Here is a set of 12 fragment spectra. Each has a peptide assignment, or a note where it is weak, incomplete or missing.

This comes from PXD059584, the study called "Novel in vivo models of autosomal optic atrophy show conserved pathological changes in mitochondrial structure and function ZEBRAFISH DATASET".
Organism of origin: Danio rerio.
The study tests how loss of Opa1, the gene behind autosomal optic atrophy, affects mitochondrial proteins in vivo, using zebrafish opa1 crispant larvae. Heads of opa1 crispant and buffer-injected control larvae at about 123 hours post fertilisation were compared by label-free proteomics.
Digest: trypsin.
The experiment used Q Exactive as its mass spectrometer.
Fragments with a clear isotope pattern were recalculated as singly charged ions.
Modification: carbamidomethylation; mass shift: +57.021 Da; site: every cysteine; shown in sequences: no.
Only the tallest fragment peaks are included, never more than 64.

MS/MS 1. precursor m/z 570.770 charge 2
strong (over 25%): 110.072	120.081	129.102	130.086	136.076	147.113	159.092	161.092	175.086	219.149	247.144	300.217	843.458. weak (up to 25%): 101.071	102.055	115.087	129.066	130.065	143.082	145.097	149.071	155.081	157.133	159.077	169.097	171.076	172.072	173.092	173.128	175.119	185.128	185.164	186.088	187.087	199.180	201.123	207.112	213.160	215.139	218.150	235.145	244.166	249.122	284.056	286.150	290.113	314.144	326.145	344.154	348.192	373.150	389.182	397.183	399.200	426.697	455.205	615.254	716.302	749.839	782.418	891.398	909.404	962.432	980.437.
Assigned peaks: none
Ranked matches: none found

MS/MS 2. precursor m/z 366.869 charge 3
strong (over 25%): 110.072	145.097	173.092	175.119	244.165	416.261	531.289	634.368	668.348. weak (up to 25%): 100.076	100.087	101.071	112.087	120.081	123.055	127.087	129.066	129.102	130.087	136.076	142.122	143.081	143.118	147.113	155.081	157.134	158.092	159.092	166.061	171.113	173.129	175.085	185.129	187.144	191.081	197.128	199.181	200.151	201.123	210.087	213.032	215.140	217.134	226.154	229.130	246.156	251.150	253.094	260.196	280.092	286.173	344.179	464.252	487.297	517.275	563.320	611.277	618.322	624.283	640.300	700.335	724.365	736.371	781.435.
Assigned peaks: none
Ranked matches: no peptide assigned

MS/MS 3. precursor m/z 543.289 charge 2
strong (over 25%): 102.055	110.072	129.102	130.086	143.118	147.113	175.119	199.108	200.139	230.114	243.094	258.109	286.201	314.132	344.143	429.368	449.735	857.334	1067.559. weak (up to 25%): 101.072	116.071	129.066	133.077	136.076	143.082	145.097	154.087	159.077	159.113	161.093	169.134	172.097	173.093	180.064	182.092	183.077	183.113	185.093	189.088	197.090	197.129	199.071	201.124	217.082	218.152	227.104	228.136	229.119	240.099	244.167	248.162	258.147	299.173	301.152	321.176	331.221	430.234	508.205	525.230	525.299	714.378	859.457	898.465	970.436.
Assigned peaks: none
Ranked matches: no peptide assigned

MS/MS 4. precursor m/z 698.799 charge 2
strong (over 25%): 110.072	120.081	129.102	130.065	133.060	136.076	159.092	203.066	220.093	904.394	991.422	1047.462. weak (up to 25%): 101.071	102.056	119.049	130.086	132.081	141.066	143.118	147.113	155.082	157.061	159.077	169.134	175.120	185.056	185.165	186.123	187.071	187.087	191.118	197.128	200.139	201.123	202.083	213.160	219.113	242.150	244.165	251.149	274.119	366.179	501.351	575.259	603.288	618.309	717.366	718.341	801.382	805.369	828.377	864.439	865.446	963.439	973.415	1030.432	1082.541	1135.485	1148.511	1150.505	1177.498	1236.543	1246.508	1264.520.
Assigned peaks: none
Ranked matches: unknown

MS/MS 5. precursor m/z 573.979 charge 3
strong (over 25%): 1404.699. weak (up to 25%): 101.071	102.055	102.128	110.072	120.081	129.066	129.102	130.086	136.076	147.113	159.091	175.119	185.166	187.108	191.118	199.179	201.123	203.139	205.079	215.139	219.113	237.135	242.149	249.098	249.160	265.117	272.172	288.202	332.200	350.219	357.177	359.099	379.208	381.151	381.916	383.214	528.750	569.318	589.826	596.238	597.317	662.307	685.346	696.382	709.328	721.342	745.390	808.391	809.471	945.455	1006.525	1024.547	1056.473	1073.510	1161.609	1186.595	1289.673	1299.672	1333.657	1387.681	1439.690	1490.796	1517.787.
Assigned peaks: none
Ranked matches: unidentified

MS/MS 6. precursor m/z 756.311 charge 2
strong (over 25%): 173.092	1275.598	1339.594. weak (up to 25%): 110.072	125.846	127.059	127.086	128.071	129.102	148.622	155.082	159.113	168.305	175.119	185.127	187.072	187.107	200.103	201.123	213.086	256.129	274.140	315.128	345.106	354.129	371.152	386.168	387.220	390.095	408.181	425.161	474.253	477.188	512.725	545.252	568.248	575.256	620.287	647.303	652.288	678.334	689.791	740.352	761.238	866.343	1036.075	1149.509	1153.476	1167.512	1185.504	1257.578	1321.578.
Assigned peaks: none
Ranked matches: unidentified

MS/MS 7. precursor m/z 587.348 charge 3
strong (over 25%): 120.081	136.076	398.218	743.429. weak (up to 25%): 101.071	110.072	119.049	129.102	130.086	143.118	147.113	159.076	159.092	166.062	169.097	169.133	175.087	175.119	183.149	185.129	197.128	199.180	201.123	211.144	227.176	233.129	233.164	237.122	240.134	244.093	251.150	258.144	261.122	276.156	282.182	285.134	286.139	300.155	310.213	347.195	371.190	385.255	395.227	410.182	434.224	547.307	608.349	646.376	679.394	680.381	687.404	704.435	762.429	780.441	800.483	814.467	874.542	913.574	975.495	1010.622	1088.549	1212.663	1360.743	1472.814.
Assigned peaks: none
Ranked matches: no confident match

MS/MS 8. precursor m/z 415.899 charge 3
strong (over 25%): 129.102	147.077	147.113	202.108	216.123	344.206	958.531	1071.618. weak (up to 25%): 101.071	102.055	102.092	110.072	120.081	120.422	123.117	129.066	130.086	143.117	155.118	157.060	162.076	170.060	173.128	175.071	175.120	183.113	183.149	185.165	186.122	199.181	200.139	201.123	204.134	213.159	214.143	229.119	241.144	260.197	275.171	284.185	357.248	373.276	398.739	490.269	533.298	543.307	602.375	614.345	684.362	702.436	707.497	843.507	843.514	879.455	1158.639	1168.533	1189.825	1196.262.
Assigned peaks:
147.11 y(1)
204.13 y(2)
275.17 y(3)
843.51 y(8)
958.53 y(9)
1071.62 y(10)
1158.64 y(11)
175.07 b(2)
129.10 y(1)-H2O
130.09 y(1)-NH3
186.12 y(2)-H2O
157.06 b(2)-H2O
147.08 a(2)
102.06 imm(E)
Ranked matches: {"SSLDAERLVAGK": "good"}
Share of listed intensity explained: 38%; Bond coverage: 7 of 11; Protein's organism: Danio rerio

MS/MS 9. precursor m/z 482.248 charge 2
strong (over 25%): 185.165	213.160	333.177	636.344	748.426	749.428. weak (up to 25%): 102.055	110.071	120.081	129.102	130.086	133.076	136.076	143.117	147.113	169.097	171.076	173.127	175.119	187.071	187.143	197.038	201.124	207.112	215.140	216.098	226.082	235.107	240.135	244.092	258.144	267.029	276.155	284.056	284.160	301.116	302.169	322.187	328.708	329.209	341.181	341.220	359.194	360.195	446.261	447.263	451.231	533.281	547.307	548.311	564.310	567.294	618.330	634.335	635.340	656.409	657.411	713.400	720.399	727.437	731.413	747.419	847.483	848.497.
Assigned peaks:
175.12 y(1)
322.19 y(2)
451.23 y(3)
564.31 y(4)
720.40 y(6)
244.09 b(2)
301.12 b(3)
226.08 b(2)-H2O
216.10 a(2)
102.06 imm(E)
120.08 imm(F)
Ranked matches: {"NEGVIEFR": "fair"}

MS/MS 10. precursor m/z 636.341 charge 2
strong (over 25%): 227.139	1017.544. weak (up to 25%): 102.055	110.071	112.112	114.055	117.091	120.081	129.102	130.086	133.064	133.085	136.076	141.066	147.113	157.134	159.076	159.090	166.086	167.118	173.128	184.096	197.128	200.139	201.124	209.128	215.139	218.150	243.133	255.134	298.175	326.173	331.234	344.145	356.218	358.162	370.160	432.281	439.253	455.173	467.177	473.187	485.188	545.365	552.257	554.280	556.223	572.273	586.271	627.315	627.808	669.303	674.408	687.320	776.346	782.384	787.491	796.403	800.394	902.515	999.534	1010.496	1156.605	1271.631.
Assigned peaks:
147.11 y(1)
674.41 y(7)
787.49 y(8)
485.19 b(4)
669.30 b(6)
129.10 y(1)-H2O
130.09 y(1)-NH3
467.18 b(4)-H2O
554.28 b(11)-H2O^2+
102.06 a(1)
110.07 imm(H)
Ranked matches: {"EHAM(ox)LAKTAGVK": "speculative"}

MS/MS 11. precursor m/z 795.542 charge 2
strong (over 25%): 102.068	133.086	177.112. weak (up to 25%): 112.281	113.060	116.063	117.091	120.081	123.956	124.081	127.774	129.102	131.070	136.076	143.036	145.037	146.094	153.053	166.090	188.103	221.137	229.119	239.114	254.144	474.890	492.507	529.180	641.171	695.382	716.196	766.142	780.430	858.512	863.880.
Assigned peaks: none
Ranked matches: none found

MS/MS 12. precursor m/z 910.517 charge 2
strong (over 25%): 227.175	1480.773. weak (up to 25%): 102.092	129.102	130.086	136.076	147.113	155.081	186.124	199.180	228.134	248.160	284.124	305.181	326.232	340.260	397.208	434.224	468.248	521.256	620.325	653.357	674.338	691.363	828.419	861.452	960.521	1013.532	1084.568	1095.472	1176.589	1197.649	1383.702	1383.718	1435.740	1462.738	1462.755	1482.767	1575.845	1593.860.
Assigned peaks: none
Ranked matches: none found